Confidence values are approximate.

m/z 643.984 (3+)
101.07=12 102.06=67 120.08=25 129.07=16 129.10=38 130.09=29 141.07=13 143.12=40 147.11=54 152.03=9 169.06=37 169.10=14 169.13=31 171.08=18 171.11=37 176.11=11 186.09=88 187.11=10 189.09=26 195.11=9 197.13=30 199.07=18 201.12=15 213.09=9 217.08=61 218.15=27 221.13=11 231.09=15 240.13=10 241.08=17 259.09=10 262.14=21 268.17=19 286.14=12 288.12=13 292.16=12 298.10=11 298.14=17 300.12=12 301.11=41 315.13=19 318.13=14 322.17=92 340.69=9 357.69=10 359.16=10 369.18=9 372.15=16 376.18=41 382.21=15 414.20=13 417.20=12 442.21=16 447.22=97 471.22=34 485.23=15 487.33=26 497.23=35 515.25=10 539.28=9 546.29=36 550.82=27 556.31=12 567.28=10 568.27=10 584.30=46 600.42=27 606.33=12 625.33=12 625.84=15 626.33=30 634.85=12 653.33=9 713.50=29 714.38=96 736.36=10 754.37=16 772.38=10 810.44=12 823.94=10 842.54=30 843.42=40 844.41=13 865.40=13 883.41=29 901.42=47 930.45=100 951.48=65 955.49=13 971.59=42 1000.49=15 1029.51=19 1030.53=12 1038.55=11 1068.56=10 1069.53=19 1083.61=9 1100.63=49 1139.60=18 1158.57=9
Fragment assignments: 147.11 [y1]; 262.14 [y2]; 376.18 [y3]; 447.22 [y4]; 546.29 [y5]; 322.17 [y6²⁺]; 714.38 [y7]; 357.69 [y7²⁺]; 843.42 [y8]; 930.45 [y9]; 1029.51 [y10]; 1158.57 [y11]; 171.11 [b2]; 286.14 [b3]; 471.22 [b5]; 584.30 [b6]; 772.38 [b8]; 901.42 [b9]; 1000.49 [b10]; 129.10 [y1-H2O]; 130.09 [y1-NH3]; 359.16 [y3-NH3]; 625.33 [y6-H2O]; 567.28 [b6-NH3]; 653.33 [b7-H2O]; 754.37 [b8-H2O]; 883.41 [b9-H2O]; 143.12 [a2]; 169.10 [internal AP]; 169.13 [internal PV-CO]; 171.08 [internal ST-H2O]; 186.09 [internal GQ]; 187.11 [internal VS]; 189.09 [internal ST]; 197.13 [internal PV]; 199.07 [internal SE-H2O]; 201.12 [internal IS]; 217.08 [internal SE]; 268.17 [internal APV]; 288.12 [internal SEA]; 298.14 [internal EAP]; 300.12 [internal STE-H2O]; 301.11 [internal DGQ]; 318.13 [internal STE]; 372.15 [internal ADGQ]; 382.21 [internal PVAN]; 414.20 [internal DGQI]; 417.20 [internal STEV]; 497.23 [internal PVAND]; 101.07 [Imm-Q]; 102.06 [Imm-E]
Ranking:
1) VADGQISTEVSEAPVANDK (99%)
PTMs: none
Bond coverage: 15 of 18
Source protein: Sodium- and chloride-dependent GABA transporter 1 (SLC6A1, P30531)
Residues whose order the peaks leave open: V1-A2, G4-Q5, S7-T8

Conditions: The biological source of the sample is Homo sapiens. Conditions of this sample: method: Q Exactive, LC-MS/MS. Cleaved with trypsin. Fragmentation technique: HCD.